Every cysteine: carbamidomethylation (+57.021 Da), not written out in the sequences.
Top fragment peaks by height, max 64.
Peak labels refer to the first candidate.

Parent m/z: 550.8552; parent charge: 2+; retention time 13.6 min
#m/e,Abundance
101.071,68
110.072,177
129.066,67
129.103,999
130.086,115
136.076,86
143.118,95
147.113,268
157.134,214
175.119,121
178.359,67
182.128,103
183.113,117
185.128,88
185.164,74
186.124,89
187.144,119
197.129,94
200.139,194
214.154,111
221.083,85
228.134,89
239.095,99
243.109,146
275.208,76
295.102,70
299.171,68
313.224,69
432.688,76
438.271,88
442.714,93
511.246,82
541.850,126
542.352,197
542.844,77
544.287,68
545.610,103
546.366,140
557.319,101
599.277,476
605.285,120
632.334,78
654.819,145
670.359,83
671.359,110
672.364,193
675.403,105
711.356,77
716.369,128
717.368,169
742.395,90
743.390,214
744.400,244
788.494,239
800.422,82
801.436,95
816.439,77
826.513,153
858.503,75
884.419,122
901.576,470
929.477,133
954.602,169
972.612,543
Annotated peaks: [(129.103, "y1-H2O"), (130.086, "y1-NH3"), (147.113, "y1"), (182.128, "b2-H2O"), (183.113, "b2-NH3"), (200.139, "b2"), (275.208, "y2"), (313.224, "b3"), (541.850, "precursor-H2O++"), (542.352, "precursor-NH3++"), (546.366, "y5"), (675.403, "y6"), (788.494, "y7"), (826.513, "b8"), (901.576, "y8"), (954.602, "b9"), (972.612, "y9")]
Peptide: KALLETGLKK
Est. probability: 99%
Precursor mass error: -0.6 ppm | Explained intensity: 43% | Bonds covered: 7 of 9 | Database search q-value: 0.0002 | Protein: Accessory colonization factor AcfA (VC_0844, H9L4S5) | Location: 160-169 | Taxon: Vibrio cholerae | Precursor neutral mass: 1099.696 Da

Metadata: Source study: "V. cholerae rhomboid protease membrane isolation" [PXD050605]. The sample was sourced from Vibrio cholerae O1 biovar El Tor str. N16961. Conditions of this sample: strain: N16961; material: membrane fraction; fraction: gel band 10. Digest: trypsin. Instrument | Orbitrap Fusion Lumos.